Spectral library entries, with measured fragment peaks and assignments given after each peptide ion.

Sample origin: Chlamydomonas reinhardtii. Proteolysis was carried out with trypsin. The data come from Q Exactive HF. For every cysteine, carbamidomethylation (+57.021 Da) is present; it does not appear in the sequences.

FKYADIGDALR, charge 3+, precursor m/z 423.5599
120.081	12	imm(F)
129.102	15	?
147.113	9	?
160.043	4	?
171.113	3	?
175.119	14	y1+
192.014	3	?
198.126	3	?
201.123	3	?
212.022	6	?
215.138	3	?
233.076	3	?
244.094	4	internal GDA
259.166	5	?
260.198	4	?
271.144	7	?
276.169	9	b2+
288.204	12	y2+
300.155	10	internal ADI
315.178	4	?
344.334	8	?
359.243	32	y3+
381.070	5	?
404.943	13	?
406.117	26	?
406.921	62	?
408.907	44	?
427.340	3	?
461.252	13	?
474.268	24	y4+
480.257	17	?
531.289	100	y5+
548.809	13	?
559.344	27	?
604.303	16	?
625.296	21	b5+
628.060	9	?
694.393	5	?
706.425	30	?
717.421	22	?
Chance of being right: 0.99